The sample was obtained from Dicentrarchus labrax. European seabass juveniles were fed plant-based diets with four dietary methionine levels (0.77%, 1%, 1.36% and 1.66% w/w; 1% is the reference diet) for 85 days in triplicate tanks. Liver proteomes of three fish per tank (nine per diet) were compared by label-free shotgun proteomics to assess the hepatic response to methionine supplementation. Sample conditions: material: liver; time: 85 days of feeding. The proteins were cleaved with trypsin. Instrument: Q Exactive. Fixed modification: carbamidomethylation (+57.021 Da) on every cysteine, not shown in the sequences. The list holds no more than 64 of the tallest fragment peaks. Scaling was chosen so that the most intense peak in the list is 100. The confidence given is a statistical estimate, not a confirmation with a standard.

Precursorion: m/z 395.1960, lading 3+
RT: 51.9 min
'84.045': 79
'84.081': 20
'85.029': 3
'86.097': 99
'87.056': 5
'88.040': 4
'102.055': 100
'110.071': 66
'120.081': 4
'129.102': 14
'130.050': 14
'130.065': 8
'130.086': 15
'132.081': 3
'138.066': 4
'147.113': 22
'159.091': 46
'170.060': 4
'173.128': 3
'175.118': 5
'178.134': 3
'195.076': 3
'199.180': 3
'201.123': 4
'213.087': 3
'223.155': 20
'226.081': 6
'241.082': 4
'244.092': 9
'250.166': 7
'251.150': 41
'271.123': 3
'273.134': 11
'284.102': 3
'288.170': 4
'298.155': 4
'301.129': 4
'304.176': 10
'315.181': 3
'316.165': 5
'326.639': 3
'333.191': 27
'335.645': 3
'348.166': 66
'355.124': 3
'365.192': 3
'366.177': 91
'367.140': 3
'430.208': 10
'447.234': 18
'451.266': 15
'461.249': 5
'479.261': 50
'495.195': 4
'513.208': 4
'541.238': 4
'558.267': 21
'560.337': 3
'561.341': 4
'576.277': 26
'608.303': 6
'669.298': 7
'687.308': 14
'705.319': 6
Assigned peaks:
147.113	y1
333.191	y2
447.234	y3
576.277	y4
705.319	y5
251.150	b2
366.177	b3
479.261	b4
608.303	b5
129.102	y1-H2O
130.086	y1-NH3
315.181	y2-H2O
316.165	y2-NH3
430.208	y3-NH3
558.267	y4-H2O
687.308	y5-H2O
348.166	b3-H2O
461.249	b4-H2O
223.155	a2
451.266	a4
226.081	int EN-H2O
244.092	int EN
273.134	int NW-CO
301.129	int NW
84.045	immonium E-H2O
84.081	immonium K-NH3
86.097	immonium L/I
87.056	immonium N
88.040	immonium D
102.055	immonium E
110.071	immonium H
159.091	immonium W
Proposed peptides:
1. HLDLEENWK | 0.99
Modified residues: none; Chemical formula: C53H78N14O17; Monoisotopic mass: 1182.5669 Da; Mass error: -0.6 ppm; Intensity explained: 87%; Bonds covered: 7 of 8; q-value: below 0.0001; Precursor neutral mass: 1182.566 Da